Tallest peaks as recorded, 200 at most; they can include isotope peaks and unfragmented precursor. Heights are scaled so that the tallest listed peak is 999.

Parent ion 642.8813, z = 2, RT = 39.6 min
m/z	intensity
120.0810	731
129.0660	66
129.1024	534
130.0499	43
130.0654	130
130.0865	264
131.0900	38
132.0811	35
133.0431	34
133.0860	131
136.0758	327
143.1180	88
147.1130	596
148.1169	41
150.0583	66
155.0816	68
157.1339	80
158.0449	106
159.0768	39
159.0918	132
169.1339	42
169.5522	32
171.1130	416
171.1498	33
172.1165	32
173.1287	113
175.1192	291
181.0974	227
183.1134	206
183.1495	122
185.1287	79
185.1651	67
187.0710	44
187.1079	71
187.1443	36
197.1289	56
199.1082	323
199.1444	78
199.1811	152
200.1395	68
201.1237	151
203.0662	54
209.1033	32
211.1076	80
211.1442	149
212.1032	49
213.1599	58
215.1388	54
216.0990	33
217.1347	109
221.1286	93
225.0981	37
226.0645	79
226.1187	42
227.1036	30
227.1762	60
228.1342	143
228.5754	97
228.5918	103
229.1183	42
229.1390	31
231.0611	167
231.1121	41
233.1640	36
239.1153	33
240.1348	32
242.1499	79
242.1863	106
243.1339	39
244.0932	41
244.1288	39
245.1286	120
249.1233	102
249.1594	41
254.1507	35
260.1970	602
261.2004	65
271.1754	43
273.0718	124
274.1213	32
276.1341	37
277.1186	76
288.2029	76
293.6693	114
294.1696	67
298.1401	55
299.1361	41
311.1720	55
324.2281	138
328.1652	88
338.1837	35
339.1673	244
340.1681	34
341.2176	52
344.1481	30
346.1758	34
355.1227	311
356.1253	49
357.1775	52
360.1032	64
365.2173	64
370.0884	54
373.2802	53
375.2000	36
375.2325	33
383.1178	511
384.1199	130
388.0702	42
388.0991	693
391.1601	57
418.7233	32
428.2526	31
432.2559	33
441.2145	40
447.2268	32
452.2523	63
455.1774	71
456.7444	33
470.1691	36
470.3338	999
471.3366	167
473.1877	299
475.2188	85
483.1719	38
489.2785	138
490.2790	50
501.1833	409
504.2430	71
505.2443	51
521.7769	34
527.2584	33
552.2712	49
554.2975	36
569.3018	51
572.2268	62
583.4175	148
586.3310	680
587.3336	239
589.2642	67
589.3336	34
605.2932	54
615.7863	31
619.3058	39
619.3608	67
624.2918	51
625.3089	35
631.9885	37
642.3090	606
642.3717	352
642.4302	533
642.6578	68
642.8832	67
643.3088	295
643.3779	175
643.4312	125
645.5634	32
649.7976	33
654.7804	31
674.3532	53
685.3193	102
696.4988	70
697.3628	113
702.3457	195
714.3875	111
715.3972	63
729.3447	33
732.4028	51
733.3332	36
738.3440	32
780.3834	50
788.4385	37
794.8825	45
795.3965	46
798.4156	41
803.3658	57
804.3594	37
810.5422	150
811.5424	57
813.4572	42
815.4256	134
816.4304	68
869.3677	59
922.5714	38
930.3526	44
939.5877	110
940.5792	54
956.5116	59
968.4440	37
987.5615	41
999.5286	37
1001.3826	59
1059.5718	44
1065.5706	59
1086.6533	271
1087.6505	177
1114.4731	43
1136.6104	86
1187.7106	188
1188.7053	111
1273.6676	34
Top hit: PTFENLIPILK
How sure: very high, 99%
Lower-ranked matches: none in contention
PTMs: none
Chemical formula: C62H101N13O16
Calculated mass: 1283.7489 Da
Mass error: -0.7 ppm
Bond coverage: 10 of 10
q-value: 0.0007
Organism: Homo sapiens
Measured neutral mass: 1283.748 Da
What each peak is: {"120.0810": "immonium F", "129.1024": "y1-H2O", "130.0865": "y1-NH3", "131.0900": "y1-NH3 isotope", "147.1130": "y1", "148.1169": "y1 isotope", "171.1130": "a2", "172.1165": "a2 isotope", "181.0974": "b2-H2O", "199.1082": "b2", "242.1863": "y2-H2O", "260.1970": "y2", "261.2004": "y2 isotope", "324.2281": "internal LIP", "328.1652": "b3-H2O", "339.1673": "internal ENL-H2O", "340.1681": "internal ENL-H2O isotope", "341.2176": "internal NLI", "346.1758": "b3", "357.1775": "internal ENL", "373.2802": "y3", "391.1601": "internal FEN", "447.2268": "a4", "470.3338": "y4", "471.3366": "y4 isotope", "475.2188": "b4", "504.2430": "internal FENL", "572.2268": "b5-NH3", "583.4175": "y5", "589.2642": "b5", "642.8832": "precursor++", "674.3532": "a6", "685.3193": "b6-NH3", "696.4988": "y6", "702.3457": "b6", "810.5422": "y7", "811.5424": "y7 isotope", "815.4256": "b7", "816.4304": "b7 isotope", "922.5714": "y8-NH3", "939.5877": "y8", "1086.6533": "y9", "1087.6505": "y9 isotope", "1187.7106": "y10", "1188.7053": "y10 isotope"}

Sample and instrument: Taxon: Homo sapiens. Conditions of this sample: material: stress granule immunoprecipitate; genotype: FUS P525L; treatment: anti-GFP pull-down (GFP-G3BP1); stress: sodium arsenite 0.5 mM. Enzyme: trypsin. The peptide ions were fragmented by HCD; the mass spectrometer was Orbitrap Exploris 480.